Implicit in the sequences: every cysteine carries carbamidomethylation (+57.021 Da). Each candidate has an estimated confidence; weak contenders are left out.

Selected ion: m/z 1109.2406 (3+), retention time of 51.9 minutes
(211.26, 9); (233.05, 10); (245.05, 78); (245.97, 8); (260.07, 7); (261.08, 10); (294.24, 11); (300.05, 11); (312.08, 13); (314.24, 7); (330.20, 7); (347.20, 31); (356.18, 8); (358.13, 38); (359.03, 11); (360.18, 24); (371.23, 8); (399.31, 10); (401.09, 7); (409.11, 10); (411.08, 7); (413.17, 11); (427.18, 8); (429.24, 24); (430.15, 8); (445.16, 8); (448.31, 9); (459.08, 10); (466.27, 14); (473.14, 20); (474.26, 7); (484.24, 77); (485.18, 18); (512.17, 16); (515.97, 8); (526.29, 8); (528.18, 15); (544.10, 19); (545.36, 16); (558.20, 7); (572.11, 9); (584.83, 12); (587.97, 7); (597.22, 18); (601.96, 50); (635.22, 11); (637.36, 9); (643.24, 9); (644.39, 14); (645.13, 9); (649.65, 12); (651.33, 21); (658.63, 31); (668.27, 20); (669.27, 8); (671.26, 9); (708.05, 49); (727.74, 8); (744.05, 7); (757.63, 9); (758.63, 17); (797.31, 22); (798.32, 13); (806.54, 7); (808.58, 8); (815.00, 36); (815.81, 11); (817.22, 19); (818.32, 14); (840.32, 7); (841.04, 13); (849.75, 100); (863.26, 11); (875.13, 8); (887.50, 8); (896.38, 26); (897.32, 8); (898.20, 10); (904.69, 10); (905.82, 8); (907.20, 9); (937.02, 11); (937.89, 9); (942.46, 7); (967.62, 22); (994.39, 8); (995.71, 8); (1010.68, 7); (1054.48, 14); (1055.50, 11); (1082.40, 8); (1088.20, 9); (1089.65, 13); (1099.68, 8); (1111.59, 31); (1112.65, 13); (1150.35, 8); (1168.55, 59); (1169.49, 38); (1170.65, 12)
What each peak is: 260.07 y2, 347.20 y3, 484.24 y4, 597.22 y5, 668.27 y6, 797.31 y7, 399.31 y7(2+), 896.38 y8, 967.62 y9, 1054.48 y10, 1111.59 y11, 1168.55 y12, 849.75 y17(2+), 907.20 y18(2+), 211.26 b2, 413.17 b4, 512.17 b5, 601.96 b10(2+), 658.63 b11(2+), 708.05 b12(2+), 815.00 b14(2+), 937.02 b16(2+), 330.20 y3-NH3, 651.33 y6-NH3, 840.32 y17-H2O(2+), 485.18 y4 13C, 669.27 y6 13C, 798.32 y7 13C, 897.32 y8 13C, 1112.65 y11 13C, 1169.49 y12 13C
Plausible peptides:
#1 LPSDVEEREFIVVDPM(ox)LATGGSAVEAIHSLK [very high]
Molecular formula: C146H237N37O49S; Theoretical neutral mass: 3324.6912 Da; Bond coverage: 20 of 30; Protein match: Uracil phosphoribosyltransferase (upp, P39149); Location: 118-148; Taxon: Bacillus subtilis; Measured neutral mass: 3324.700 Da

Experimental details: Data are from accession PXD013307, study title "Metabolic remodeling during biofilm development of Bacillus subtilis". Material from Bacillus subtilis subsp. subtilis NCIB 3610 = ATCC 6051 = DSM 10 was analysed. Sample details: strain: NCIB 3610; material: pellicle biofilm cells; time: 28 h. Protease for the digest: trypsin. For these spectra the fragmentation method was HCD. Fragment masses are of low resolution, good to about 0.5 m/z.